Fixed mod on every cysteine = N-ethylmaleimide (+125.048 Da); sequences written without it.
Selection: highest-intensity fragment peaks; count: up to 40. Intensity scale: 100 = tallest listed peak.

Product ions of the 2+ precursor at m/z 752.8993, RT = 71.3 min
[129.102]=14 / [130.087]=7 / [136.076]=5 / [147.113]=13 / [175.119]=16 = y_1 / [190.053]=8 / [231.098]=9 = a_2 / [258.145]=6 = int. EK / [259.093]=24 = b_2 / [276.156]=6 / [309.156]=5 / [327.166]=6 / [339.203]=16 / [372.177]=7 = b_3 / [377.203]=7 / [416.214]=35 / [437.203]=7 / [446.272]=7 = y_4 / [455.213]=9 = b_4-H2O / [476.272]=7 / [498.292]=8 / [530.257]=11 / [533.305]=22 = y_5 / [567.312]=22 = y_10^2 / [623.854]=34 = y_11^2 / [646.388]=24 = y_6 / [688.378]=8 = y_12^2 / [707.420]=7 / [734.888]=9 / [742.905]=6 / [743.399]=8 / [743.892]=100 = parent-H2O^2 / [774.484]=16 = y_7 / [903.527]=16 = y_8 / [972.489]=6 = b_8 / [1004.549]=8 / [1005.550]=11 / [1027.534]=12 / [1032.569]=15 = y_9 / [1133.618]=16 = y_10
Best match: EELTEEKLSSALR
Reliability: 0.99
Modified residues: none
Chemical formula: C63H109N17O25
Share of listed intensity explained: 62%
Bond coverage: 10 of 12
Protein's organism: Drosophila melanogaster
Residues whose order the peaks leave open: S10-L12

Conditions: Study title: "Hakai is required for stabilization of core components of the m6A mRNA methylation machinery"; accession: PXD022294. Derived from Drosophila melanogaster. Sample conditions: strain: S2R+; material: cells; silac mix: Hakai knockdown (heavy) vs lacZ control knockdown (light), forward. For digestion, trypsin was used. Mass spectrometer: Q Exactive Plus. Fragmentation method: HCD.